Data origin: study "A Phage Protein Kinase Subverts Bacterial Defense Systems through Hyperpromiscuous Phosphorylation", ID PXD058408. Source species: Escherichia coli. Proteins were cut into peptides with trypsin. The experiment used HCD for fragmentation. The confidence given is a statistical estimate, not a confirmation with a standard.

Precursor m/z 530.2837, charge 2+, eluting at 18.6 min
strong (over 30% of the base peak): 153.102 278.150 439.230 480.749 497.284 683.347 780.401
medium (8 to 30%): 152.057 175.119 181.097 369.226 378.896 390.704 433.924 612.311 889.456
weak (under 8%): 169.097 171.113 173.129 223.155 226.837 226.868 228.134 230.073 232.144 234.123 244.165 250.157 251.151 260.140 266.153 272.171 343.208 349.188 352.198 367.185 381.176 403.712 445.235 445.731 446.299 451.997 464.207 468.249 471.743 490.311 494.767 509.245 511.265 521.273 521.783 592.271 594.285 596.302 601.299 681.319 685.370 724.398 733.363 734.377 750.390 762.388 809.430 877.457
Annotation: {"468.249": "y4", "596.302": "y5 +Q", "733.363": "y6 +H", "367.185": "y6++", "889.456": "y8 +GV", "445.235": "y8++", "494.767": "y9++ +V", "171.113": "b2 +AV", "228.134": "b3 +G", "750.390": "b8", "153.102": "b2-H2O", "521.273": "precursor-H2O++"}
Peptide matches:
#1 AVGVHQSAYK: 90%
PTMs: none
Intensity explained: 11%
Cleavages seen: 7 of 9
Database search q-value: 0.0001
Source protein: Asparagine synthetase B [glutamine-hydrolyzing] (asnB, P22106)
Residues: 545-554
Taxon: Escherichia coli
Neutral mass: 1058.553 Da
Order taken from the database: S7-A8, Y9-K10